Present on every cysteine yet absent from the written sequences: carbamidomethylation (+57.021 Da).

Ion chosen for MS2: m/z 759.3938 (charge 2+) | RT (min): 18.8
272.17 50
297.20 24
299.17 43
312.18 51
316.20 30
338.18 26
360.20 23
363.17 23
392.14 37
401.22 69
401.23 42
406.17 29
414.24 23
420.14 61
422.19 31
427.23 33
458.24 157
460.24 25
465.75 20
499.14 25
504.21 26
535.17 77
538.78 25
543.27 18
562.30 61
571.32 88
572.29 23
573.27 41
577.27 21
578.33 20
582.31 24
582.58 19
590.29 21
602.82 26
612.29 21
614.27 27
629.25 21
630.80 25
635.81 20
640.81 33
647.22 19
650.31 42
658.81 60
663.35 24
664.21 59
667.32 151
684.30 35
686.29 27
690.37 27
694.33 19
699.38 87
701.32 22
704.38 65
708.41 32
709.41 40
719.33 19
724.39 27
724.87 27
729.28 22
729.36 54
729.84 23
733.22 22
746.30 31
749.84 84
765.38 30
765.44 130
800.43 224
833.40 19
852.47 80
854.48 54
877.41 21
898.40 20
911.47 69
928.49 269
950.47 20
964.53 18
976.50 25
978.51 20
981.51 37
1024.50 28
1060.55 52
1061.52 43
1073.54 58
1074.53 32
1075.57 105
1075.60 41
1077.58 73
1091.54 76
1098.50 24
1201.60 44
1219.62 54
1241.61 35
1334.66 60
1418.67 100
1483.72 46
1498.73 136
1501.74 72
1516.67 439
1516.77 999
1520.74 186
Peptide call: ALNQYQTQLGEPR (confident, 99%)
Chemical formula: C65H104N20O22
Intensity explained: 29%
Bonds covered: 10 of 12
Taxon: Mus musculus
Measured neutral mass: 1516.773 Da
Fragment assignments:
272.17 y2
299.17 b3
401.22 y3
406.17 internal NQY
427.23 b4
458.24 y4
562.30 a5
571.32 y5
572.29 b5-H2O
573.27 b5-NH3
590.29 b5
658.81 y11-NH3^2
667.32 y11^2
699.38 y6
701.32 b6-NH3
800.43 y7
911.47 y8-NH3
928.49 y8
1060.55 b9
1073.54 y9-H2O
1074.53 y9-NH3
1091.54 y9
1201.60 y10-H2O
1219.62 y10

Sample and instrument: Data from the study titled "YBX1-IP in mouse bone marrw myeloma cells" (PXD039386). Organism of origin: Mus musculus. Recorded for this sample: material: bone marrow myeloma cells; treatment: immunoprecipitation with anti-YBX1 antibody; extract: YBX1 immunoprecipitate, in-gel trypsin digest. The peptides come from proteins digested with trypsin. Acquisition details: instrument Q Exactive HF, fragmentation CID.